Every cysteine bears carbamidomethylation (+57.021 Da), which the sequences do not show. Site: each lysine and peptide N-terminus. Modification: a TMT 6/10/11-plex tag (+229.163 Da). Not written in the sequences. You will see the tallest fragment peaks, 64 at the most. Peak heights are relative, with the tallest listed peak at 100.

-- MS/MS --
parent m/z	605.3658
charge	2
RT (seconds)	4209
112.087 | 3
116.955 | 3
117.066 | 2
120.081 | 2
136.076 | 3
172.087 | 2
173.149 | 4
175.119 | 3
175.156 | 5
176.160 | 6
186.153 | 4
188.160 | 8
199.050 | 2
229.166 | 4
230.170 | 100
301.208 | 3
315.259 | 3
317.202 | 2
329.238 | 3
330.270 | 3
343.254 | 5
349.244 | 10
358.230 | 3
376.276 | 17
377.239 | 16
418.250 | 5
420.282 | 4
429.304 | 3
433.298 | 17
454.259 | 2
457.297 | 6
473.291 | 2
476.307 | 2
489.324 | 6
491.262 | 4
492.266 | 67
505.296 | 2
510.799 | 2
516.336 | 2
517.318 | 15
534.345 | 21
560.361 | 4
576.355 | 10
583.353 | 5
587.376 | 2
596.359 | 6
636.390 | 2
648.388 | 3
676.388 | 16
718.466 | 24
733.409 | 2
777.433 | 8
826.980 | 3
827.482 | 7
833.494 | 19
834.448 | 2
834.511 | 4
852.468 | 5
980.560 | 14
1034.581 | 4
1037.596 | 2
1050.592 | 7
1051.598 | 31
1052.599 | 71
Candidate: FDIATGK - more likely than not, 65% / FDLATGK - less likely, 35%
These differ only by I and L, which have the same mass.
Measured neutral mass: 1208.717 Da
Fragment ions, assuming the first: 120.081 is F immonium, 230.170 is cleaved tag, 349.244 is a1+, 376.276 is y1+, 377.239 is b1+, 433.298 is y2+, 492.266 is b2+, 516.336 is y3-H2O+, 517.318 is y3-NH3+, 534.345 is y3+, 587.376 is y4-H2O+, 596.359 is precursor-H2O++, 648.388 is a4+, 676.388 is b4+, 718.466 is y5+, 777.433 is b5+, 833.494 is y6+, 834.511 is y6+ iso1

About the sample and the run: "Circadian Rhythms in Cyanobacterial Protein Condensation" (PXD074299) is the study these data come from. Sample organism: Synechococcus elongatus PCC 7942 = FACHB-805. The study asks how the circadian clock controls glycogen metabolism in the cyanobacterium Synechococcus elongatus PCC 7942, focusing on rhythmic condensation of glycogen synthase GlgA. Cells collected at dawn and dusk were separated into insoluble pellet and soluble supernatant fractions, and their proteomes were compared by TMT-labelled quantitative proteomics. Sample details: strain: PCC 7942; time: dusk; extract: soluble supernatant fraction. Peptides were generated by digestion with trypsin. Fragmentation by HCD; spectra measured on Orbitrap Fusion Lumos.